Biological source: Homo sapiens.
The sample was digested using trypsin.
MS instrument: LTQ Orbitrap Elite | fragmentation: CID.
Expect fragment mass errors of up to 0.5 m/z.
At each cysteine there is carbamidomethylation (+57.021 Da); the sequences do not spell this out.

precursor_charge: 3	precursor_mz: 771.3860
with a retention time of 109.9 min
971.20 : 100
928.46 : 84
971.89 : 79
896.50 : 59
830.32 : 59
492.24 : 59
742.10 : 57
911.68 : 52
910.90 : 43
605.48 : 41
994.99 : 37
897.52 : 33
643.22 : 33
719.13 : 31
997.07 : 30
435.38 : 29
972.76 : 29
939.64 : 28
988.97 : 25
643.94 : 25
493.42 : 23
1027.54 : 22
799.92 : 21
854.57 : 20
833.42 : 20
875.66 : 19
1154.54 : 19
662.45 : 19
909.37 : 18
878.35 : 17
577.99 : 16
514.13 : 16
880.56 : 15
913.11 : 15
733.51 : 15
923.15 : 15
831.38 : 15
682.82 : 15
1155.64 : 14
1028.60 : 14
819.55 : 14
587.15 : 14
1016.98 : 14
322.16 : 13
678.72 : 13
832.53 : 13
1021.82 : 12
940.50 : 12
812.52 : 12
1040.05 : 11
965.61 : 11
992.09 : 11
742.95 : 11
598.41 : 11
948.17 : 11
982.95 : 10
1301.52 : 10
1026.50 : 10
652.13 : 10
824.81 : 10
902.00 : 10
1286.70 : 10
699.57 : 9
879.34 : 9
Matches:
* VTEQESK[+27.9949]PVQMMYQIGLFR (prob. 65%)
* VTEQES[+27.9949]KPVQMMYQIGLFR (prob. 20%)
* [+27.9949]-VTEQESKPVQMMYQIGLFR (prob. 5%)
From protein: Ovalbumin (SERPINB14, P01012)
Residues: 201-219
Matched peaks for the first candidate:
  928.46 y15^2
  896.50 y7
  830.32 b7
  492.24 y4
  742.10 y12^2
  910.90 b15^2
  605.48 y5
  897.52 y7 13C
  643.22 b11^2
  435.38 y3
  939.64 b16^2
  493.42 y4 13C
  1027.54 y8
  854.57 b14^2 or y14-18^2
  1154.54 b10
  909.37 b8-18
  577.99 b10^2
  514.13 b9^2 or y8^2
  733.51 y6
  831.38 b7 13C
  1155.64 b10 13C
  1028.60 y8 13C
  587.15 b5
  322.16 y2
  992.09 y16^2
  1026.50 b9
  902.00 b15-18^2
  1286.70 y10